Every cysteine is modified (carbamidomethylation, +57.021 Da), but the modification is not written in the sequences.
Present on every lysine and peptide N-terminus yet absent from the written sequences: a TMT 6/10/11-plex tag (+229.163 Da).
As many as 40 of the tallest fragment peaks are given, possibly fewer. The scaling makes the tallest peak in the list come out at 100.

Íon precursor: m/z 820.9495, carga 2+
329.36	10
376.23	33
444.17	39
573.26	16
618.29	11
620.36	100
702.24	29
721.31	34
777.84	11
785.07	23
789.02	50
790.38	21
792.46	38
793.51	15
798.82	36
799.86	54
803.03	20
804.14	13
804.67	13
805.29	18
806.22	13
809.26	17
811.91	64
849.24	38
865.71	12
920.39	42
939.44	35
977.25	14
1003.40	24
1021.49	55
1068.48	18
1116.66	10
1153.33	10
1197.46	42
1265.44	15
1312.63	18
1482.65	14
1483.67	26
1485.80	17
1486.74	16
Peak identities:
- y1+, 376.23
- b2+, 444.17
- b3+, 573.26
- y3+, 620.36
- b4+, 702.24
- y4+, 721.31
- y5+, 792.46
- y5+ 13C, 793.51
- p-H2O++, 811.91
- b5+, 849.24
- b6+, 920.39
- y6+, 939.44
- b7-H2O+, 1003.40
- b7+, 1021.49
- y7+, 1068.48
- y8+, 1197.46
- b9+, 1265.44
- y9+, 1312.63
Call: VDEEFATPFK, 99%
Mods: only the fixed ones | Formula: C71[13C]8H119N13[15N]2O22 | Calculated mass: 1639.8863 Da | Intensity explained: 60% | Bond coverage: 8 of 9 | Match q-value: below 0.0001 | Protein: 480-kDa ankyrinG (Ank3, W6PPR4) | Protein positions: 3497-3506 | Organism: Mus musculus

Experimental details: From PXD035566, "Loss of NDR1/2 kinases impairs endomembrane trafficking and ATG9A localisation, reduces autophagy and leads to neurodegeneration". The specimen is from Mus musculus. Recorded for this sample: strain: C57BL/6J background; material: hippocampus; time: postnatal day 20; extract: total proteome (phospho-enrichment flow-through), high-pH reversed-phase fraction; tmt mix: 5 control and 5 Ndr1/2 double knockout hippocampi; fraction: high-pH fraction 4. The digestion used trypsin. MS instrument: Orbitrap Eclipse | fragmentation: CID. Low-resolution MS/MS; allow 0.5 m/z on fragment masses.